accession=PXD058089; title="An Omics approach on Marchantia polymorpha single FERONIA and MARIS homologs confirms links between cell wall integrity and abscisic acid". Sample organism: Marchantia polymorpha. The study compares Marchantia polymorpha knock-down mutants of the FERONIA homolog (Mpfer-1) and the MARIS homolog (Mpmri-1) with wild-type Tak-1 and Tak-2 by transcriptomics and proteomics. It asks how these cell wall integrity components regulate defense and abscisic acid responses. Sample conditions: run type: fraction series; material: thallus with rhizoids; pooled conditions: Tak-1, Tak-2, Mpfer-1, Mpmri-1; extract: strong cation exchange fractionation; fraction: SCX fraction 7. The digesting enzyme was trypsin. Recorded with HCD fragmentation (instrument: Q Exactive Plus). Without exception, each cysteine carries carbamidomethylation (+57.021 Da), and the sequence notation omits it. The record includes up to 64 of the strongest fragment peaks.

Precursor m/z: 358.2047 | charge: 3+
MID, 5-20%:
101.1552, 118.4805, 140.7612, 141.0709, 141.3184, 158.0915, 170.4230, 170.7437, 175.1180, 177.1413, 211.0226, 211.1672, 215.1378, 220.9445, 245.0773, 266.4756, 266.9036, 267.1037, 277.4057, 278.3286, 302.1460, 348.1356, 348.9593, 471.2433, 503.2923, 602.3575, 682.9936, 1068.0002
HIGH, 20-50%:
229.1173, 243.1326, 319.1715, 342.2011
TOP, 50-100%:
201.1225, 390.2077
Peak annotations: 175.1180 -> y1+ +R | 319.1715 -> y3+ +SG | 390.2077 -> y4+ +A | 503.2923 -> y5+ +L | 602.3575 -> y6+ +V | 229.1173 -> b2+ +DI | 342.2011 -> b3+ +L | 471.2433 -> b4+ +E | 158.0915 -> y1-NH3+ | 302.1460 -> y3-NH3+ | 201.1225 -> a2+ | 215.1378 -> int. LE-CO | 243.1326 -> int. LE
Potential peptides:
- DILEVLASGR (confidence 0.50)
- DILEVIASGR (confidence 0.50)
The I/L forms fit the peaks equally well.
Measured neutral mass: 1071.592 Da